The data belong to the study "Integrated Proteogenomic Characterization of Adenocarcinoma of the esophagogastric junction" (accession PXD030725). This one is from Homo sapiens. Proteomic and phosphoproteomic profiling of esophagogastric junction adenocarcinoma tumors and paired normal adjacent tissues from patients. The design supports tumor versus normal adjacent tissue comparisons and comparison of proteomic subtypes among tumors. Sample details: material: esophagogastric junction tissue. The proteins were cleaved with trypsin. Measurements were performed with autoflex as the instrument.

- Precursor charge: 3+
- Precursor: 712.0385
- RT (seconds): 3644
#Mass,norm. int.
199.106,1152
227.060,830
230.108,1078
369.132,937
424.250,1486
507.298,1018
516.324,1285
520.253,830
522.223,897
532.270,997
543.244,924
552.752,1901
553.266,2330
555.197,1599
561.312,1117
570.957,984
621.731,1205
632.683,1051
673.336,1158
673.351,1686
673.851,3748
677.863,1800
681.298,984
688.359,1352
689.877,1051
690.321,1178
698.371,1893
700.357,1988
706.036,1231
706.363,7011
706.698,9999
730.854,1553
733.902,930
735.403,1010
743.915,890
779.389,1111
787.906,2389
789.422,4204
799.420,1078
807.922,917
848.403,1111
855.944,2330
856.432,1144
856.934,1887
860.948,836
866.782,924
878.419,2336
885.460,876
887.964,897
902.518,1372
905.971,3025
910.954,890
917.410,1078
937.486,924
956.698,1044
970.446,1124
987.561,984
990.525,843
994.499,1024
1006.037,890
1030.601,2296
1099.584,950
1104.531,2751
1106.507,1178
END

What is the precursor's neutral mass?
2133.094 Da, the result of (m/z minus 1.00728) times 3.

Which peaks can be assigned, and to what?
520.25 -> y4, 878.42 -> y7, 1104.53 -> y9, 552.75 -> y9^2, 673.35 -> y11^2, 730.85 -> y12^2, 855.94 -> y14^2, 990.53 -> y17^2, 424.25 -> b4, 561.31 -> b5, 789.42 -> b7, 902.52 -> b8, 1030.60 -> b9, 807.92 -> b14^2, 887.96 -> b15^2, 937.49 -> b16^2, 994.50 -> b17^2, 507.30 -> b9-NH3^2, 733.90 -> b13-NH3^2, 799.42 -> b14-NH3^2, 706.04 -> precursor-H2O^3, 706.36 -> precursor-NH3^3, 706.70 -> precursor-NH3^3 isotope

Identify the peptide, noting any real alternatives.
[Delta:H(2)C(2)]-QGIVHLDLKPENIMC[Carbamidomethyl]VNK (0.90)